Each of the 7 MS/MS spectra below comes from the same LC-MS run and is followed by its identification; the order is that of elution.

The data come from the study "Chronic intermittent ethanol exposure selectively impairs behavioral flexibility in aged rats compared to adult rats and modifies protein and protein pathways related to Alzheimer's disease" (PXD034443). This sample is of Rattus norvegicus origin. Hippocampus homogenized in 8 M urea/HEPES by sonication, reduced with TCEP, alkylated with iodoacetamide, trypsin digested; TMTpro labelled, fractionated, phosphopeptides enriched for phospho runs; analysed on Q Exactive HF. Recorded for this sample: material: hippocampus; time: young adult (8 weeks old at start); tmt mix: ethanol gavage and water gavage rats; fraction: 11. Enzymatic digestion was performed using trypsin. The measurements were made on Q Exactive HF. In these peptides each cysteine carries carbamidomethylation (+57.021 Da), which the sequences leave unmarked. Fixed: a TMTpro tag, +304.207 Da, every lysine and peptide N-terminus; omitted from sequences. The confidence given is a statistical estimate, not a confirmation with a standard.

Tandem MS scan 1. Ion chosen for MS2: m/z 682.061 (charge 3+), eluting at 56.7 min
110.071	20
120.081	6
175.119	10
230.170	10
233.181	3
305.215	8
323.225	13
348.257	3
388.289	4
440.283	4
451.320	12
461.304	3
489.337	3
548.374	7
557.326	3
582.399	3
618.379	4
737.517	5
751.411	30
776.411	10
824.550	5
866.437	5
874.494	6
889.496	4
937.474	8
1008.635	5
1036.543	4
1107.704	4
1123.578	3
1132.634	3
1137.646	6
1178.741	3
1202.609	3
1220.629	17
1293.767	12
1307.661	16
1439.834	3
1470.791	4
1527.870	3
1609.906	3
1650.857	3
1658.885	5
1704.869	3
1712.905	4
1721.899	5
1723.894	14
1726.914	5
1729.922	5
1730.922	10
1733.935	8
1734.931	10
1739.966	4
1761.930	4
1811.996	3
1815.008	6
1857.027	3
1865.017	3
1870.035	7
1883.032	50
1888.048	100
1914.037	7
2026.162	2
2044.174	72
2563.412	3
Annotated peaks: imm(F) = 120.08; y1 = 175.12; whole tag = 305.22; b3²⁺ = 461.30; b1 = 737.52; y6 = 751.41; b2 = 824.55; y7 = 866.44; y8 = 937.47; b4 = 1008.64; y9 = 1036.54; b5 = 1107.70; y10 = 1123.58; b6 = 1178.74; y11-H2O = 1202.61; y11 = 1220.63; b7 = 1293.77; y12 = 1307.66; b9 = 1527.87; p = 2044.17
Possible sequences: {"KSPSVADFSTQIR": 0.99}
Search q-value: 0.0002
Protein's organism: Rattus norvegicus

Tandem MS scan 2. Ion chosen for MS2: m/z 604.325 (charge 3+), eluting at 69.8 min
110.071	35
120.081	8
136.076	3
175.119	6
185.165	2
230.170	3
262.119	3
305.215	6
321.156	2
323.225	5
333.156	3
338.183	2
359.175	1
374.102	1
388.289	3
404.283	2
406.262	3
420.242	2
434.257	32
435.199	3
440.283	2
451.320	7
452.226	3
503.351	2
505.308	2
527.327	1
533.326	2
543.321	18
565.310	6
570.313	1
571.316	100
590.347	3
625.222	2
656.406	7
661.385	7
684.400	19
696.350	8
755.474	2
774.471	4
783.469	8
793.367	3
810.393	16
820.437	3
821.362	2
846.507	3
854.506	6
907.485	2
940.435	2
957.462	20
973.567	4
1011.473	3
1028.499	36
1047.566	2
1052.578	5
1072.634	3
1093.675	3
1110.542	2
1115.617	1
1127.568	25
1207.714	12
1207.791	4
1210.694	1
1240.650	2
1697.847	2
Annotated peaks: imm(H) = 110.07; imm(F) = 120.08; imm(Y) = 136.08; y1 = 175.12; internal FN = 262.12; whole tag = 305.22; y2-NH3 = 321.16; internal AFN = 333.16; y2 = 338.18; internal NML = 359.18; a1 = 406.26; b1 = 434.26; y3-NH3 = 435.20; y3 = 452.23; a2 = 543.32; y4 = 565.31; b2 = 571.32; a3 = 656.41; b3 = 684.40; y5 = 696.35; a4 = 755.47; b4 = 783.47; y6-NH3 = 793.37; y6 = 810.39; b5 = 854.51; y7-NH3 = 940.44; y7 = 957.46; y8-NH3 = 1011.47; y8 = 1028.50; y9-NH3 = 1110.54; b7 = 1115.62; y9 = 1127.57; y10 = 1240.65
Possible sequences: {"EHIVAFNMLNYR": 0.99}
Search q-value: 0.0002
Protein's organism: Rattus norvegicus

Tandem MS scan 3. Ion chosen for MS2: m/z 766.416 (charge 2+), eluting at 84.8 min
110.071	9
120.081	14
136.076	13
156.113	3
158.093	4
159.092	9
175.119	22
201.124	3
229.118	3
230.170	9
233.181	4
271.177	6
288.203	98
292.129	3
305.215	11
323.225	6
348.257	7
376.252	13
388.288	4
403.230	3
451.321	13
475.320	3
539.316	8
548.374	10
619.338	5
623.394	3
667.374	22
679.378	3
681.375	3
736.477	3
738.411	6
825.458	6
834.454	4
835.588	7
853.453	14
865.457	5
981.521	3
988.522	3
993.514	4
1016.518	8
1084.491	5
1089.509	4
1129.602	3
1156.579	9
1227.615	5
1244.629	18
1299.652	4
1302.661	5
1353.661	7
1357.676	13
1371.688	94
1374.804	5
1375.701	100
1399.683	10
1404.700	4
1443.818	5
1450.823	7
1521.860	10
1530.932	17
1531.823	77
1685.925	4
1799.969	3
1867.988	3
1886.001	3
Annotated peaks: imm(Y) = 136.08; y1-NH3 = 158.09; imm(W) = 159.09; y1 = 175.12; y2-NH3 = 271.18; y2 = 288.20; whole tag = 305.22; a1 = 348.26; b1 = 376.25; y3 = 403.23; b2 = 539.32; b3 = 667.37; y5 = 679.38; a4 = 825.46; b4 = 853.45; y6 = 865.46; a5 = 988.52; y7 = 993.51; b5 = 1016.52; b6 = 1129.60; y8 = 1156.58; b7 = 1244.63; p = 1531.82
Possible sequences: {"AYQWYLDLR": 0.99}
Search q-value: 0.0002
Protein's organism: Rattus norvegicus

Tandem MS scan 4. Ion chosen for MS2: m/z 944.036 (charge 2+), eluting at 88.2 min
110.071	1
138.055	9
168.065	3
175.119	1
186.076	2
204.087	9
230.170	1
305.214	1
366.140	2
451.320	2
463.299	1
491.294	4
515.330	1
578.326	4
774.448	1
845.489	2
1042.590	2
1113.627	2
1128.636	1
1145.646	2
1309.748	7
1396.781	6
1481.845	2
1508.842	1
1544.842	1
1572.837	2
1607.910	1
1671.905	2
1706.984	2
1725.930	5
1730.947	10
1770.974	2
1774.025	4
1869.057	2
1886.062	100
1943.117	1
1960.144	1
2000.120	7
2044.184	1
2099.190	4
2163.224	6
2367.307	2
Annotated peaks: y1 = 175.12; whole tag = 305.21; a1 = 463.30; b1 = 491.29; y4 = 515.33; b2 = 578.33; b4 = 774.45; b5 = 845.49; y9 = 1042.59; y10 = 1113.63; b8-H2O = 1128.64; y12 = 1309.75; y13 = 1396.78
Possible sequences: {"WSPVASTLPELVQR": 0.90}
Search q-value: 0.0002
Protein's organism: Rattus norvegicus

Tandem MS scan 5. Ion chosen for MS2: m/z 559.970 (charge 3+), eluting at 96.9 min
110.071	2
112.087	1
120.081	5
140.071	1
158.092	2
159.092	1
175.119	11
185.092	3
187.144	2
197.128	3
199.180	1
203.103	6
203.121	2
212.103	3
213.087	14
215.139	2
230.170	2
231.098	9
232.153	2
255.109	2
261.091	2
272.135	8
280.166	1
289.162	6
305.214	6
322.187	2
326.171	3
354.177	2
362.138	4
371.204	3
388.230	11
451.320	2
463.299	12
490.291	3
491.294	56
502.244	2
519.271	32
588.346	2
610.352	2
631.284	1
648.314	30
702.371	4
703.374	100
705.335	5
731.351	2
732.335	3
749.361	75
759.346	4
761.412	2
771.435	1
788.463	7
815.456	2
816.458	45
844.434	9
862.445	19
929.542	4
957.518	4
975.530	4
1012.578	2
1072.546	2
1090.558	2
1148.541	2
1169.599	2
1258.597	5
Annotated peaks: imm(R-NH3) = 112.09; y1-NH3 = 158.09; imm(W) = 159.09; y1 = 175.12; internal PD-CO = 185.09; internal LT-CO = 187.14; internal LT-H2O = 197.13; internal TE-CO = 203.10; internal PD = 213.09; internal LT = 215.14; internal TE = 231.10; internal EM = 261.09; y2-NH3 = 272.14; y2 = 289.16; whole tag = 305.21; internal PDL = 326.17; internal TEM = 362.14; y3-NH3 = 371.20; y3 = 388.23; a1 = 463.30; b1 = 491.29; y4-NH3 = 502.24; y4 = 519.27; b2 = 588.35; y5-NH3 = 631.28; y5 = 648.31; b3 = 703.37; y6-H2O = 731.35; y6-NH3 = 732.34; y6 = 749.36; a4 = 788.46; b4 = 816.46; y7-H2O = 844.43; y7 = 862.45; b5 = 929.54; y8-H2O = 957.52; y8 = 975.53; b6-H2O = 1012.58; y9-H2O = 1072.55; y9 = 1090.56; y10-H2O = 1169.60
Possible sequences: {"WPDLLTEMVNR": 0.99}
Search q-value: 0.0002
Protein's organism: Rattus norvegicus

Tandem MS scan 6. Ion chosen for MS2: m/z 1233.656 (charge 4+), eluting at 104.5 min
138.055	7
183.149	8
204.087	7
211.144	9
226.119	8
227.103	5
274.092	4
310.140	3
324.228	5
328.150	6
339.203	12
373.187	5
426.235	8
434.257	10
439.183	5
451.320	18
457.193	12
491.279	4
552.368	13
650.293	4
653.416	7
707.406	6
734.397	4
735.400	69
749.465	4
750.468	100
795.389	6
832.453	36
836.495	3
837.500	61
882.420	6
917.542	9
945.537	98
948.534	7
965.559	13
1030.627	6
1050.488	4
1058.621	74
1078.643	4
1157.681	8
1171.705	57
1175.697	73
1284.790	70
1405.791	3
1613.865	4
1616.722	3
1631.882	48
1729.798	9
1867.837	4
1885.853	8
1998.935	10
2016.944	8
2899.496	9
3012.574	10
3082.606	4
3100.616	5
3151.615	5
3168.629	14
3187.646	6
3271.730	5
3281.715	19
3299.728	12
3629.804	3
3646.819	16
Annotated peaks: internal PL-CO = 183.15; internal PL = 211.14; internal PQ = 226.12; internal PE = 227.10; internal PET-H2O = 310.14; internal PLI = 324.23; internal PET = 328.15; internal LPQ = 339.20; internal PQF = 373.19; internal PLQS = 426.24; b1 = 434.26; y1 = 451.32; internal PETE = 457.19; b2 = 491.28; y2 = 552.37; internal PQFGGY = 650.29; y3 = 653.42; a4 = 707.41; b4 = 735.40; y4 = 750.47; b5 = 832.45; y5 = 837.50; a6 = 917.54; b6 = 945.54; y6-NH3 = 948.53; y6 = 965.56; a7 = 1030.63; b7 = 1058.62; y7 = 1078.64; y8-H2O = 1157.68; b8 = 1171.71; y8 = 1175.70; b9 = 1284.79; y10 = 1405.79; y12-H2O = 1613.87; y12 = 1631.88; b25-H2O = 3082.61; b25 = 3100.62; b26 = 3187.65; y30-H2O = 3629.80
Possible sequences: {"EGPFPLILLPQFGGYWIEGTNHEISSIPETEPLQSPTTK": 0.99}
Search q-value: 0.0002
Protein's organism: Rattus norvegicus

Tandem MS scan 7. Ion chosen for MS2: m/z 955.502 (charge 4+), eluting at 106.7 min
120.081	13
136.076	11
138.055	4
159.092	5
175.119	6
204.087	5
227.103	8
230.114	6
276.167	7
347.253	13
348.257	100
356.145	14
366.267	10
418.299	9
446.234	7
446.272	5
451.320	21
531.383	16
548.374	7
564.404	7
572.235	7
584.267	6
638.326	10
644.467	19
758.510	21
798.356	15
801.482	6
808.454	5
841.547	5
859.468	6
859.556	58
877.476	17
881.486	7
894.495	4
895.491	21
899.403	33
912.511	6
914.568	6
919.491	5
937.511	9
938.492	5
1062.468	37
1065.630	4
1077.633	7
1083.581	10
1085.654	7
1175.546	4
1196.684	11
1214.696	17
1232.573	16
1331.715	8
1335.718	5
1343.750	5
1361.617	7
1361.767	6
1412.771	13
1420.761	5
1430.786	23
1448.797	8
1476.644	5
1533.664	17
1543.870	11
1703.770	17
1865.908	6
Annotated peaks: imm(F) = 120.08; imm(Y) = 136.08; y1 = 175.12; internal PE = 227.10; internal TQ = 230.11; y2 = 276.17; internal PEE = 356.15; b1 = 418.30; b2 = 531.38; y5 = 638.33; b3 = 644.47; b4 = 758.51; y6 = 798.36; b5-H2O = 841.55; b5 = 859.56; y7 = 899.40; y8 = 1062.47; b7 = 1085.65; y9 = 1175.55; b8-H2O = 1196.68; b8 = 1214.70; y10 = 1232.57; b9-H2O = 1343.75; y11 = 1361.62; b9 = 1361.77; b10-H2O = 1430.79; b10 = 1448.80; y12 = 1476.64; y13 = 1533.66; b11-H2O = 1543.87; y15 = 1703.77
Possible sequences: {"LLINTPEEFSILITQVGLGDEGLYTCSFQTR": 0.99}
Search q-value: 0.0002
Protein's organism: Rattus norvegicus